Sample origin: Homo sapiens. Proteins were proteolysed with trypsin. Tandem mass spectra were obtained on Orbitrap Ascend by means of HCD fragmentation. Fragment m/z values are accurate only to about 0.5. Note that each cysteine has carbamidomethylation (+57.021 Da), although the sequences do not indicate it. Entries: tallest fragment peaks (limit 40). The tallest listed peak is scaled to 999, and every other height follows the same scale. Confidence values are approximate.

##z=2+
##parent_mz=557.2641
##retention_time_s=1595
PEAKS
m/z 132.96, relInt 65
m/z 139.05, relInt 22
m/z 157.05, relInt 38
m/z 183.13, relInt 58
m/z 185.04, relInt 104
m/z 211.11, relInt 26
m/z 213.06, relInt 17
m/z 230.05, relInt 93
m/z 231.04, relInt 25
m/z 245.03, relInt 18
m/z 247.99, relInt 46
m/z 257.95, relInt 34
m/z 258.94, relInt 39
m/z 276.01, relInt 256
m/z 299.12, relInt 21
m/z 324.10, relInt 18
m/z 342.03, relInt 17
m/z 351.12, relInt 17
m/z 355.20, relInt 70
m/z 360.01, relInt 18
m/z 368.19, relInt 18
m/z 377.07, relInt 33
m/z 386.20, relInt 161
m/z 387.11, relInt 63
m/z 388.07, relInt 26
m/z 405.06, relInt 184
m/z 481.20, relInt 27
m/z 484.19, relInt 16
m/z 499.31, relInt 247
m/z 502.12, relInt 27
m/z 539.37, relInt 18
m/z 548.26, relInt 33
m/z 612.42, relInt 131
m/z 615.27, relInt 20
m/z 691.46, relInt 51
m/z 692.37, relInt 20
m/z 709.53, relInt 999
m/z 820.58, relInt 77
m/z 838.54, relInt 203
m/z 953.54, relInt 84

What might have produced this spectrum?
CDEPILSNR[+10.0083] [99%]

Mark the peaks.
132.96 → a1
185.04 → y1
247.99 → a2
257.95 → b2-H2O
276.01 → b2
299.12 → y2
355.20 → y6++
377.07 → a3
386.20 → y3
405.06 → b3
481.20 → y4-H2O
484.19 → b4-H2O
499.31 → y4
502.12 → b4
548.26 → parent-H2O++
612.42 → y5
615.27 → b5
691.46 → y6-H2O
709.53 → y6
820.58 → y7-H2O
838.54 → y7
953.54 → y8

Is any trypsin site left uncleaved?
No.